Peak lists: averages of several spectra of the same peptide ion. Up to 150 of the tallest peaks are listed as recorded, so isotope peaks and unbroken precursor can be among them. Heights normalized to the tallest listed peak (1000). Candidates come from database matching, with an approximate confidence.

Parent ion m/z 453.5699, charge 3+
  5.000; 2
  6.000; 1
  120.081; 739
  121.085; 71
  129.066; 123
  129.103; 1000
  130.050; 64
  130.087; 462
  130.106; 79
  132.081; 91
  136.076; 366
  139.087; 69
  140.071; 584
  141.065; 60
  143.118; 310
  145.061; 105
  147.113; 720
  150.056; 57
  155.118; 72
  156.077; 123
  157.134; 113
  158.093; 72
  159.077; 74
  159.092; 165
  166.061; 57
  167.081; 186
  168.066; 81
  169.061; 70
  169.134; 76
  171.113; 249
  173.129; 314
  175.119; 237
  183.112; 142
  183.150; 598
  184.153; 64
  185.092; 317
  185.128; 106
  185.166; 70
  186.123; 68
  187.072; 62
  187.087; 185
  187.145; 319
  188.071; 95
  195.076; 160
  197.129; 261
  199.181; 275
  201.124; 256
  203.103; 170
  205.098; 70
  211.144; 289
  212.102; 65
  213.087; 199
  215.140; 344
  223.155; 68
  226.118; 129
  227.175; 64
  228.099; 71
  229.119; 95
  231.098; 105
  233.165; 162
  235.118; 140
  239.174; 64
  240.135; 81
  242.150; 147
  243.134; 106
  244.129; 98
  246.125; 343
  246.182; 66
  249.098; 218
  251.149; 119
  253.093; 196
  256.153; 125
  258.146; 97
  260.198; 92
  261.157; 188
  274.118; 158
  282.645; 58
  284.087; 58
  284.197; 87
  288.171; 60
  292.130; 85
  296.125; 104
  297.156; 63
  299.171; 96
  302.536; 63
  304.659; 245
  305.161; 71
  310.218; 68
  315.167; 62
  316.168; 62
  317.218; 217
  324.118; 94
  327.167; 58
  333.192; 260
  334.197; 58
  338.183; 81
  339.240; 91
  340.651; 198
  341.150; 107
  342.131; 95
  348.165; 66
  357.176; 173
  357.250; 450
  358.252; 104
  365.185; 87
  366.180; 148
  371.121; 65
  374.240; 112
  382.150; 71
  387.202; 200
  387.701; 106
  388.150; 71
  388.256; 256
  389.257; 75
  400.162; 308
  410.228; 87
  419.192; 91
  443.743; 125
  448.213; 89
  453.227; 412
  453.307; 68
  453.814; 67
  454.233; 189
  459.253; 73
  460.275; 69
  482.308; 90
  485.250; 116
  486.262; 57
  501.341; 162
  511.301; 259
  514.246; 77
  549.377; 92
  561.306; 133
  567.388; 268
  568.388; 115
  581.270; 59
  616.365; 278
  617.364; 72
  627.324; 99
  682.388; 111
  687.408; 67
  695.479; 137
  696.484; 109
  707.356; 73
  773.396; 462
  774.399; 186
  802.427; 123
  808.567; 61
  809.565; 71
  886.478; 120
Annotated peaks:
147.113	y1
261.157	y2
374.240	y3
511.301	y4
256.153	y4^2
773.396	y6
387.202	y6^2
886.478	y7
443.743	y7^2
231.098	b2
129.103	y1-18
130.087	y1-17
244.129	y2-17
304.659	y5-18^2
213.087	b2-18
342.131	b3-18
203.103	a2
366.180	internal DHI
400.162	internal FDH
120.081	imm(F)
121.085	imm(F) iso1
130.106	y1-18 iso1
305.161	y5-18^2 iso1
387.701	y6^2 iso1
774.399	y6 iso1
Possible peptides:
1. ETEIIFDHINK [99%]
PTMs: none | Cleavages seen: 7 of 10 | Source protein: Thioredoxin reductase (trxB, P0A9P4) | Position in protein: 77-87

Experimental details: Sampled organism(s): Escherichia coli. Frag. method: HCD.